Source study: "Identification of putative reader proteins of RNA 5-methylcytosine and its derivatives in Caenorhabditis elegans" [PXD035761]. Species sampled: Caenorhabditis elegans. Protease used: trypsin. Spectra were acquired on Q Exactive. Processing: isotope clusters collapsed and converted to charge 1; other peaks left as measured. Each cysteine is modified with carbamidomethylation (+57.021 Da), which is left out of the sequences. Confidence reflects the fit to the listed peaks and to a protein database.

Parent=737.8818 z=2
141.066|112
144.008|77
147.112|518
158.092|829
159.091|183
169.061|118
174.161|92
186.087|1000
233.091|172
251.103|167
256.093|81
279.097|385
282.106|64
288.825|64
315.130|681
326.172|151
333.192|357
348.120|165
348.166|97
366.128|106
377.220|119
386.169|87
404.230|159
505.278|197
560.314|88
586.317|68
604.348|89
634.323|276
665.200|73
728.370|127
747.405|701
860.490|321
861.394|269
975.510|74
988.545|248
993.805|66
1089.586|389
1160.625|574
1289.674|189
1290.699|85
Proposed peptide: NAEATQILEQMVK
ID confidence: high
Theoretical neutral mass: 1473.7497 Da; Bond coverage: 10 of 12; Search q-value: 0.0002; Source protein: rRNA biogenesis protein RRP5 (let-716, Q18038); Location: 1574-1586; Organism: Caenorhabditis elegans
Fragment annotation:
147.11,y1
377.22,y3
505.28,y4
634.32,y5
747.41,y6
860.49,y7
988.55,y8
1089.59,y9
1160.63,y10
1289.67,y11
186.09,b2
315.13,b3
386.17,b4
169.06,b2-17
158.09,a2